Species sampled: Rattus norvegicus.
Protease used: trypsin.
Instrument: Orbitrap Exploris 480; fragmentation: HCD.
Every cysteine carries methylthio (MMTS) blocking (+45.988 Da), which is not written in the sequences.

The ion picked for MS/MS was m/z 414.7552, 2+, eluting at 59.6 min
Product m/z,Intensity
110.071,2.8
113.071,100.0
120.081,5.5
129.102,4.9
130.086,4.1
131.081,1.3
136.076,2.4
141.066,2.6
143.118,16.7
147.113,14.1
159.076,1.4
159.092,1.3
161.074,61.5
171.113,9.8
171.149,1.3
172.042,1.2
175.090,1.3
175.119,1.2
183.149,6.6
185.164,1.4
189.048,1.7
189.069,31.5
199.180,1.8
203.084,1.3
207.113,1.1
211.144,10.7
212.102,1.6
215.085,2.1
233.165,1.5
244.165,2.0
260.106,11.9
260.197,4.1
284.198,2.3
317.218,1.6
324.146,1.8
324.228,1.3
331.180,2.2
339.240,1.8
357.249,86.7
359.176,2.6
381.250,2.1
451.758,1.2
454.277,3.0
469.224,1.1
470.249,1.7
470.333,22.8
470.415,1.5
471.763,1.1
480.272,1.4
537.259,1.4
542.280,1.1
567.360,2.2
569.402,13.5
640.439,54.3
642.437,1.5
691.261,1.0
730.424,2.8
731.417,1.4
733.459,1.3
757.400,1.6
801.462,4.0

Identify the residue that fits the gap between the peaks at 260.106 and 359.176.
gap=99.070; residue=valine (V); residue mass=99.068

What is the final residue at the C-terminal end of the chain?
K, that is, lysine.

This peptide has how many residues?
Residue count: 8.

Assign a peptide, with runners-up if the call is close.
1) GMAVIPLK [99%]

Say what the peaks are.
357.249 y3, 161.074 a2, 640.439 y6, 189.069 b2, 470.333 y4, 147.113 y1, 569.402 y5, 260.106 b3, 211.144 int IP, 183.149 int IP-CO, 129.102 y1-H2O, 130.086 y1-NH3, 260.197 y2, 359.176 b4, 331.180 a4, 381.250 int AVIP, 339.240 y3-H2O, 324.228 int IPL, 203.084 int MA, 175.090 int MA-CO
Likely co-fragmented peptide: LGLGTAYIHGIK, charge 3, m/z 414.91; its peaks: 171.113 b2, 284.198 b3, 317.218 y3, 454.277 y4, 567.360 y5, 730.424 y6, 801.462 y7